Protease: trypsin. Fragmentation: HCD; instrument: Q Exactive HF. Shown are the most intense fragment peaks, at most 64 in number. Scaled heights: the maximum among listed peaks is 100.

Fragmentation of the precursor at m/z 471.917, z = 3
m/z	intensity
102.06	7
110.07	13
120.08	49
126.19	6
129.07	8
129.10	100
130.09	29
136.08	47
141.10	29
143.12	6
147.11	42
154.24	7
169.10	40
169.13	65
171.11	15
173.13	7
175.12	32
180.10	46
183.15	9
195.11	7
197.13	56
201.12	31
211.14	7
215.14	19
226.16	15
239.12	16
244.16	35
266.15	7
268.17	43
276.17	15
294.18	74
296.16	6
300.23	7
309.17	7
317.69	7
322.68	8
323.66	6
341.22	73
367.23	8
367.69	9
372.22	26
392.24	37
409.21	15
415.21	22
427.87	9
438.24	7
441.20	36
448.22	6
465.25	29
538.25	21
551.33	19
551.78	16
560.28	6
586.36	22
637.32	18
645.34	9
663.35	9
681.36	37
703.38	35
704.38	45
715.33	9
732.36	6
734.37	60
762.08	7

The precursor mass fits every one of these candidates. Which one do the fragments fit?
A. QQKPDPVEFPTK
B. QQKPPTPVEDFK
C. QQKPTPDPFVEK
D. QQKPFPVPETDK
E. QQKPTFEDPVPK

The answer is B, QQKPPTPVEDFK. Compare the matched b and y ions: 1 for A, 7 for B, 3 for C, 1 for D and 2 for E.

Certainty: near certain
Fragment ions: 102.06 imm E, 120.08 imm F, 129.10 y1-H2O, 130.09 y1-NH3, 147.11 y1, 239.12 b2-H2O, 276.17 y2-H2O, 294.18 y2, 296.16 internal PPT, 367.69 y6 2+, 409.21 y3, 441.20 internal PVED, 465.25 b4-NH3, 538.25 y4, 551.78 b10-H2O 2+, 637.32 y5, 663.35 b6-NH3, 734.37 y6